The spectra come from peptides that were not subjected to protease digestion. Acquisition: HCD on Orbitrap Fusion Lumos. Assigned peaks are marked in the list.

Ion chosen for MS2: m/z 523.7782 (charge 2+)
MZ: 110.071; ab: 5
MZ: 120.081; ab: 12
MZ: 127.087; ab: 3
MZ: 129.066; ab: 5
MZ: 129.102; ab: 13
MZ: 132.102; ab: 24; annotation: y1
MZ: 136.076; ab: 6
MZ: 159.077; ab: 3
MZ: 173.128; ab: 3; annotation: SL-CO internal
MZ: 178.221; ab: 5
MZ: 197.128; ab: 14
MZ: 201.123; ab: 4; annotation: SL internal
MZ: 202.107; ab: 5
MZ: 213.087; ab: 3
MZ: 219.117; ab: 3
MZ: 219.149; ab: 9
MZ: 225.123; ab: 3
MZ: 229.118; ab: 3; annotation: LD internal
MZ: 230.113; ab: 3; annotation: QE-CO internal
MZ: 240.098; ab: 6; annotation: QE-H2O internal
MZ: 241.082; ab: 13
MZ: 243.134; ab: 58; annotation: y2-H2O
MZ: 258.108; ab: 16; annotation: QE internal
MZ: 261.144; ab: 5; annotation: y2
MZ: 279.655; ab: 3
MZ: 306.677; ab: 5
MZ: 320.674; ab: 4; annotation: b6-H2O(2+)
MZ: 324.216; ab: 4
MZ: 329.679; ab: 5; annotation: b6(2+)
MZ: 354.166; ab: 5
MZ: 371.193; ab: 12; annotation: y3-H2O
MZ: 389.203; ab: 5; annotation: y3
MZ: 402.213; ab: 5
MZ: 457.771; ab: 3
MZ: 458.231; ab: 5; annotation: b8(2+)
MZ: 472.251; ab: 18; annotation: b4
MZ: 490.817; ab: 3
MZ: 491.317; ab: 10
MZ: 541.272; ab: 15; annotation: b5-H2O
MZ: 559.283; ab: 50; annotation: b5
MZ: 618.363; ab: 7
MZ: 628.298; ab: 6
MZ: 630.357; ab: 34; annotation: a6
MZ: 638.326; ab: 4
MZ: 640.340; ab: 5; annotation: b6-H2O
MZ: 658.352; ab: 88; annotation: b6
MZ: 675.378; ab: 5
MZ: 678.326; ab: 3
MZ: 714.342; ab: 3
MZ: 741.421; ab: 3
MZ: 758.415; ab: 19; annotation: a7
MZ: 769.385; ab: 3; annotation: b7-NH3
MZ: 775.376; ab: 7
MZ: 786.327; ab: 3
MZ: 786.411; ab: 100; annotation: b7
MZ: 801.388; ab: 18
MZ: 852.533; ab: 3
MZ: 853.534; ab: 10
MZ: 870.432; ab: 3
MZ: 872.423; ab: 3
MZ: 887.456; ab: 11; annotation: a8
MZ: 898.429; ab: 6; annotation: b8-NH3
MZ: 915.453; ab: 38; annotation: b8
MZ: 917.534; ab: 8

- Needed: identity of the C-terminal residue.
  That is leucine or isoleucine (L/I).

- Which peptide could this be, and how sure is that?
  RSLDSVQEL (prob. 0.99)

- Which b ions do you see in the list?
  b4, b5, b6, b7 and b8.

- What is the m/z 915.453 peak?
  It is b8 at m/z 915.453: the first 8 residues (RSLDSVQE), charge 1+.

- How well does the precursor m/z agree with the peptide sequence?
  By calculation the m/z is 523.7775, which means an error of +1.4 ppm.